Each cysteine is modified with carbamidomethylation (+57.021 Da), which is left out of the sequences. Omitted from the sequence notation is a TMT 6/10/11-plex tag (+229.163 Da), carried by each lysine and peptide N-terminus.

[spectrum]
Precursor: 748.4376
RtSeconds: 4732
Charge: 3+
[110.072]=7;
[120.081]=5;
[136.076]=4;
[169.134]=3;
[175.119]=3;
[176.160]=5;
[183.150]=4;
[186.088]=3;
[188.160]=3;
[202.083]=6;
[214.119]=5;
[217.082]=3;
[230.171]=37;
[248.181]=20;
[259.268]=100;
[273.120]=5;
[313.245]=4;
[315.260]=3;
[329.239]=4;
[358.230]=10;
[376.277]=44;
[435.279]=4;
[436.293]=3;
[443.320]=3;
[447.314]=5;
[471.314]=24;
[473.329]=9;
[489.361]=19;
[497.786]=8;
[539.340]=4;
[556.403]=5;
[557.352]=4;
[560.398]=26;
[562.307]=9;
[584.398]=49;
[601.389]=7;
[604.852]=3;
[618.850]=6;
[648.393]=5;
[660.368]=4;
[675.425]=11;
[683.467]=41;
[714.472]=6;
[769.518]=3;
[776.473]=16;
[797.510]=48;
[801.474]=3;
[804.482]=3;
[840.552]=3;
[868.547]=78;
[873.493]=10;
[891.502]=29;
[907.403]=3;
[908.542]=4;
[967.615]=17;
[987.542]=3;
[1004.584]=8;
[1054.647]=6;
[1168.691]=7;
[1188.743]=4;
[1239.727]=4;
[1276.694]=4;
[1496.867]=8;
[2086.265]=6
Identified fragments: 376.277 y1, 489.361 y2, 560.398 y3, 675.425 y4, 776.473 y5, 891.502 y6, 1004.584 y7, 1276.694 y11, 358.230 b1, 471.314 b2, 584.398 b3, 683.467 b4, 797.510 b5, 868.547 b6, 967.615 b7, 1054.647 b8, 1168.691 b10, 1239.727 b11, 873.493 y6-H2O, 443.320 a2, 556.403 a3, 769.518 a5, 840.552 a6, 186.088 int. NA, 202.083 int. SGG, 214.119 int. VN, 217.082 int. DT, 273.120 int. SGGA, 230.171 cleaved tag
Peptide call: QIIVNAVSGGAIDTDALK
Estimated probability: 99%
Modified residues: only the fixed ones
Chemical formula: C93[13C]8H173N23[15N]2O31
Calculated monoisotopic mass: 2242.2938 Da
Precursor mass error: -1.3 ppm
Share of listed intensity explained: 65%
Cleavages seen: 16 of 17
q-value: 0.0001
Species: Bacillus subtilis

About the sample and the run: The sample was obtained from Bacillus subtilis PY79. Sample details: strain: PY79; material: mature spores; extract: high pH reversed-phase peptide fraction; fraction: 6. The proteins were cleaved with trypsin. The instrument used was Orbitrap Fusion.